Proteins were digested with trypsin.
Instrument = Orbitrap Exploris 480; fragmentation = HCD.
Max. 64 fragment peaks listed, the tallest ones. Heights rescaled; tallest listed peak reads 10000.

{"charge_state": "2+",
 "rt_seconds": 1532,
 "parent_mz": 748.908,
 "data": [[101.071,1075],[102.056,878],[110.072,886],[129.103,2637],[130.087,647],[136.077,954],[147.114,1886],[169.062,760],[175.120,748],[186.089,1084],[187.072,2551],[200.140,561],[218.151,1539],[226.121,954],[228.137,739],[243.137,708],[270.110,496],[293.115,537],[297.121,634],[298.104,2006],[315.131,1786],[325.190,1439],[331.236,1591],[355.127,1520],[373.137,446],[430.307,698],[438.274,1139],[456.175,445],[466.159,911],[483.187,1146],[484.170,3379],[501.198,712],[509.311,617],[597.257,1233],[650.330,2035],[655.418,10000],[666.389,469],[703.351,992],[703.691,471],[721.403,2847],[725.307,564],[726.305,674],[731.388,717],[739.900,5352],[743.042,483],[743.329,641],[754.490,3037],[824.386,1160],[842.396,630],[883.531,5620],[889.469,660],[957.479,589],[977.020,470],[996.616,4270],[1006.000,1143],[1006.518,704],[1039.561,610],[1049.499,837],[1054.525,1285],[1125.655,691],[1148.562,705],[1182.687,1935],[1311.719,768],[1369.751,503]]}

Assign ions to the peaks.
[(101.071, "a1+"), (102.056, "immonium E"), (129.103, "y1-H2O+"), (130.087, "y1-NH3+"), (147.114, "y1+"), (169.062, "b2-NH3+"), (186.089, "b2+"), (187.072, "internal-GE"), (200.140, "y2-H2O+"), (218.151, "y2+"), (226.121, "internal-PQ"), (228.137, "internal-QV"), (243.137, "internal-EI"), (297.121, "b3-H2O+"), (298.104, "b3-NH3+"), (315.131, "b3+"), (325.190, "internal-VPQ"), (331.236, "y3+"), (355.127, "b4-NH3+"), (373.137, "internal-GEGE"), (430.307, "y4+"), (438.274, "internal-PQVL"), (483.187, "b5-H2O+"), (484.170, "b5-NH3+"), (501.198, "b5+"), (509.311, "internal-PQVLA"), (597.257, "b6-NH3+"), (655.418, "y6+"), (725.307, "b7-H2O+"), (726.305, "b7-NH3+"), (739.900, "parent-H2O++"), (743.329, "b7+"), (754.490, "y7+"), (824.386, "b8-H2O+"), (842.396, "b8+"), (883.531, "y8+"), (996.616, "y9+"), (1049.499, "b10-H2O+"), (1125.655, "y10+"), (1148.562, "b11-H2O+"), (1182.687, "y11+"), (1311.719, "y12+")]

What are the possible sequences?
QGEGEIEVPQVLAK 99%

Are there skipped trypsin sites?
Missed cleavages: none.

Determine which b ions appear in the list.
b2, b3, b5, b7 and b8.

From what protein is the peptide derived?
CRISPR-associated protein Cas5, N-terminal (DEACI_0125, A0A8S0Y4B0), residues 178 to 191.

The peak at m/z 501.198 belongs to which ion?
That peak, m/z 501.198, is b5+: the first 5 residues (QGEGE), charge 1+.